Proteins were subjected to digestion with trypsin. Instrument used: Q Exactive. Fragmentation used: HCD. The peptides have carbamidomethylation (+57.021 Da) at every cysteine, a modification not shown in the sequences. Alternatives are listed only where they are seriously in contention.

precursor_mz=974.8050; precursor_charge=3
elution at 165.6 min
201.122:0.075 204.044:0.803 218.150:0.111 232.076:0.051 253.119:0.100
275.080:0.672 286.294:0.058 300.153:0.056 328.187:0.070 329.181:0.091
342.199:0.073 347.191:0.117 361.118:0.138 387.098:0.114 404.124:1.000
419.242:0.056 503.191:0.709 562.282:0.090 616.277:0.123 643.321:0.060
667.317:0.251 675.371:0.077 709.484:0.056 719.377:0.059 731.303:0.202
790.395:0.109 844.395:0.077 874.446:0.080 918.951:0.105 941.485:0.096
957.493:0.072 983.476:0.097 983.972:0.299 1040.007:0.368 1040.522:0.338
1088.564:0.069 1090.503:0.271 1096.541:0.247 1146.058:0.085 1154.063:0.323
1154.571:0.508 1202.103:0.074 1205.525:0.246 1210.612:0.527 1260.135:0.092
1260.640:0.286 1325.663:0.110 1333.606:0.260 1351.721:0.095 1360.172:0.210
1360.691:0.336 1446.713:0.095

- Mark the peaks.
  y2-NH3	201.122
b1	204.044
y2	218.150
b2	275.080
int AEV	300.153
int VLD	328.187
y3-H2O	329.181
int EVL	342.199
y3	347.191
b3	404.124
b4	503.191
y5	562.282
b5	616.277
y12(2+)	667.317
y6	675.371
b6	731.303
y7	790.395
b7	844.395
y16(2+)	918.951
y17(2+)	983.476
y18(2+)	1040.007
y10	1090.503
y19(2+)	1096.541
y20(2+)	1154.063
y20(2+)+i	1154.571
y21-NH3(2+)	1202.103
y11	1205.525
y21(2+)	1210.612
y22(2+)	1260.135
y12	1333.606
y24(2+)	1360.172
y13	1446.713

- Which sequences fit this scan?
  (carb)-CAEVLDILENYLLKDGQDDINTEAK
Probability correct: 0.90

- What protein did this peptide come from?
  14-3-3 domain-containing protein (NEMVEDRAFT_v1g165473, A7S252), residues 100 to 124.

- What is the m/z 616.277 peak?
  m/z 616.277 represents b5, namely the first 5 residues (CAEVL), charge 1+.

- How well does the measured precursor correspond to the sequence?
  The theoretical value, m/z 974.8061, yields a relative error of -1.1 ppm.